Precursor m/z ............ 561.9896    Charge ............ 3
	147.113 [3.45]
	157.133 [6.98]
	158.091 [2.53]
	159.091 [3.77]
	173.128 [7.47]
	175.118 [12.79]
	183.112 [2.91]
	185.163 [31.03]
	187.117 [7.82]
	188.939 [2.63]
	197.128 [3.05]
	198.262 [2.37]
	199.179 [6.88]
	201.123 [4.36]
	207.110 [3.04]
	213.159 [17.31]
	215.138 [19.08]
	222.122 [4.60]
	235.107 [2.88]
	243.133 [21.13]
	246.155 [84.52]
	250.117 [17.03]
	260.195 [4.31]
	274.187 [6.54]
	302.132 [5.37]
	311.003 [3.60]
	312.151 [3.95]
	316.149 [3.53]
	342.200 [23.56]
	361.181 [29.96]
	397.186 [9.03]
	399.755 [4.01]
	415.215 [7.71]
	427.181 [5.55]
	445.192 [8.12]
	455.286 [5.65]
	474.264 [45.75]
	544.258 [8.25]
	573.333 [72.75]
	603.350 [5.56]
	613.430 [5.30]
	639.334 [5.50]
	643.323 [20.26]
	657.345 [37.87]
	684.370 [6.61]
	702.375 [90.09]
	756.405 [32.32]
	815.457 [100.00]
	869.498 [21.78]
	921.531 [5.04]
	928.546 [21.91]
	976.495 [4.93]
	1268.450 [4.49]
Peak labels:
- 175.118: y1 +R
- 246.155: y2 +A
- 361.181: y3 +D
- 474.264: y4 +L
- 573.333: y5 +V
- 702.375: y6 +E
- 815.457: y7 +L
- 928.546: y8 +I
- 213.159: b2 +VI
- 342.200: b3 +E
- 455.286: b4 +L
- 657.345: b6 +SD
- 756.405: b7 +V
- 869.498: b8 +I
- 158.091: y1-17
- 684.370: y6-18
- 639.334: b6-18
- 185.163: a2
- 173.128: int. LS-28
- 183.112: int. LS-18
- 201.123: int. LS
- 215.138: int. IE-28
- 243.133: int. IE
- 302.132: int. SDV
- 316.149: int. LSD
- 415.215: int. LSDV
- 445.192: int. ELSD
Peptide call: VIELSDVILEVLDAR
Est. probability: 99%
Alternatives: n/a
Mods: none
Molecular formula: C75H130N18O25
Precursor error: +0.9 ppm
Intensity explained: 82%
Measured neutral mass: 1682.947 Da

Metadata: Species sampled: Arabidopsis thaliana. Digestion protease: trypsin.